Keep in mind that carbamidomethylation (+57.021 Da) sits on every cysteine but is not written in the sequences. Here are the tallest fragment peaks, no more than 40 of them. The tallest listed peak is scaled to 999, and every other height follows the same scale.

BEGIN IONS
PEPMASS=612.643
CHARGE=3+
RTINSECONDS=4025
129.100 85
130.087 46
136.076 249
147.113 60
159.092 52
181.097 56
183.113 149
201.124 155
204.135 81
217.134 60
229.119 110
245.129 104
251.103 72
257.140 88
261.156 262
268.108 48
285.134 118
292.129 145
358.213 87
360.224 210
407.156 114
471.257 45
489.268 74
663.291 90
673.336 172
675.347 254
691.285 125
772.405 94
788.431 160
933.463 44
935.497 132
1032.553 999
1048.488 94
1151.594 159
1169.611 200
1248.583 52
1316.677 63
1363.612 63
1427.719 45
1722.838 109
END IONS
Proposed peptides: {"LDYQFHPFIWEVGGK": "99%"}
Theoretical neutral mass: 1834.9043 Da; Share of listed intensity explained: 85%; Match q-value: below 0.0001; Measured neutral mass: 1834.907 Da; Order not fixed by the main ion series: Y3-Q4
Peaks accounted for:
y1-NH3	130.087
Imm-Y	136.076
y1	147.113
Imm-W	159.092
a2	201.124
y2	204.135
internal PF-CO	217.134
b2	229.119
internal PF	245.129
internal FH-CO	257.140
y3	261.156
internal FH	285.134
internal YQ	292.129
internal PFI	358.213
y4	360.224
internal DYQ	407.156
y5-H2O	471.257
y5	489.268
internal PFIWE	673.336
y6	675.347
internal PFIWEV	772.405
y7	788.431
y8	935.497
y9	1032.553
b8	1048.488
y10-H2O	1151.594
y10	1169.611
y11	1316.677
y12-NH3	1427.719
y14	1722.838

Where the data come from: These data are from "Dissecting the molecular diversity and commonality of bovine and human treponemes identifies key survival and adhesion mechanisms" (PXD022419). The digesting enzyme was trypsin. MS used: Q Exactive.